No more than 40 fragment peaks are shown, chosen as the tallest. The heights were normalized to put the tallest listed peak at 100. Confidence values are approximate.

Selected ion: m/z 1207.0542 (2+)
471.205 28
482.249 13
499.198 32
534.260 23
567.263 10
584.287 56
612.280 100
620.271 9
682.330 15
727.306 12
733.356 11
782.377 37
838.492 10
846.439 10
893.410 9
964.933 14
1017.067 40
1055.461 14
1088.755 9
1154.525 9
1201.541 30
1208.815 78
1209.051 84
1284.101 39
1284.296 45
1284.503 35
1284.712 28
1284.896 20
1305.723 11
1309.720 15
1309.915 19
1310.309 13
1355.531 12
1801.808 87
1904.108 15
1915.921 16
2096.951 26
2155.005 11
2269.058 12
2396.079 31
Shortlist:
#1 YMGFIPSMQDNYALTFGNSTR	fairly confident, 85%
#2 anything else	doubtful, 15%
Calculated mass: 2412.0879 Da; Precursor mass error: +2.5 ppm; Protein match: Ciliary microtubule inner protein 2A (Cimip2a, Q9D4K5); Residues: 285-305; Measured neutral mass: 2412.094 Da; Termini: one end was not made by the enzyme; Order not fixed by the main ion series: Y1-F4, P6-Q9, D10-L14, T15-F16, G17-R21
Annotated peaks:
- 471.205: a4
- 499.198: b4
- 534.260: y5
- 584.287: a5
- 612.280: b5
- 782.377: y7
- 1055.461: b9
- 1801.808: y16

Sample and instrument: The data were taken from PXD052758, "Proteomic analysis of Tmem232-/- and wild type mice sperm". Source species: Mus musculus. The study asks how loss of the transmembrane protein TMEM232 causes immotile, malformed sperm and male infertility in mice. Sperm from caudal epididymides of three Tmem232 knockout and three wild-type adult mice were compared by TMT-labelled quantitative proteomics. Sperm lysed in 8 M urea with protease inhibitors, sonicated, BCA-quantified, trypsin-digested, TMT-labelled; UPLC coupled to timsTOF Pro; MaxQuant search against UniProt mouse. Proteolytic enzyme: trypsin. Data acquired on timsTOF Pro. The software merged each recognised isotope cluster into one peak at charge 1.